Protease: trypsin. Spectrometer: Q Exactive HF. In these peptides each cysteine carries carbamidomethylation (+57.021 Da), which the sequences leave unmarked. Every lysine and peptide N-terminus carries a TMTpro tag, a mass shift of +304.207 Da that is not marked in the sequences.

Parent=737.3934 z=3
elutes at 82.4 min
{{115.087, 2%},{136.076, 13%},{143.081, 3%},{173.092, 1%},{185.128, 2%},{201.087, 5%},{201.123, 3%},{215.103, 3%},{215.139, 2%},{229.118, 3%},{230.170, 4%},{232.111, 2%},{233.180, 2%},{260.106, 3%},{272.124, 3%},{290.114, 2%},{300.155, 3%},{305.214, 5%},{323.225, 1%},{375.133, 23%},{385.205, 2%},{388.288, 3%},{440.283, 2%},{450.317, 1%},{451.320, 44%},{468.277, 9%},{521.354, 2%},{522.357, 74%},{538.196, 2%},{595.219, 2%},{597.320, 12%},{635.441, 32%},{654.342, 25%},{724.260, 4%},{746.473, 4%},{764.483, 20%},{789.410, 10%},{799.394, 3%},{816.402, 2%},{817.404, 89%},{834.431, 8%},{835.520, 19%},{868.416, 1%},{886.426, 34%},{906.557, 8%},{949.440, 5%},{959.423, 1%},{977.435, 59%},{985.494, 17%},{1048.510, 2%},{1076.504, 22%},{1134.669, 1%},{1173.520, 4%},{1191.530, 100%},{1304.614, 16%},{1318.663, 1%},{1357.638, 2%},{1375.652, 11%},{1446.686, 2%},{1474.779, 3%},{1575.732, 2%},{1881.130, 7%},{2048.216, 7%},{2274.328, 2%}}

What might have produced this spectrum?
* YEGYCVDLAAEIAK (confidence 99%)

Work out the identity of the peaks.
y1 at 451.320 | y2 at 522.357 | y3 at 635.441 | y4 at 764.483 | y5 at 835.520 | y6 at 906.557 | y8 at 1134.669 | b1 at 468.277 | b2 at 597.320 | b3 at 654.342 | b4 at 817.404 | b5 at 977.435 | b6 at 1076.504 | b7 at 1191.530 | b8 at 1304.614 | b9 at 1375.652 | b10 at 1446.686 | b11 at 1575.732 | y4-H2O at 746.473 | b4-H2O at 799.394 | b5-H2O at 959.423 | b7-H2O at 1173.520 | b9-H2O at 1357.638 | a1 at 440.283 | a4 at 789.410 | a5 at 949.440 | a6 at 1048.510 | internal AA-CO at 115.087 | internal AA at 143.081 | internal AE-CO at 173.092 | internal LA at 185.128 | internal AE at 201.087 | internal DL-CO at 201.123 | internal VD at 215.103 | internal DL at 229.118 | internal CV-CO at 232.111 | internal CV at 260.106 | internal AAE at 272.124 | internal DLA at 300.155 | internal CVD at 375.133 | internal LAAE at 385.205 | internal YCVD at 538.196 | immonium Y at 136.076 | whole tag at 305.214

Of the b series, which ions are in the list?
b1, b2, b3, b4, b5, b6, b7, b8, b9, b10 and b11.

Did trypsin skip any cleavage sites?
No site was missed.

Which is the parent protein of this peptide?
Glutamate receptor 2 (Gria2, P19491), residues 442 to 455.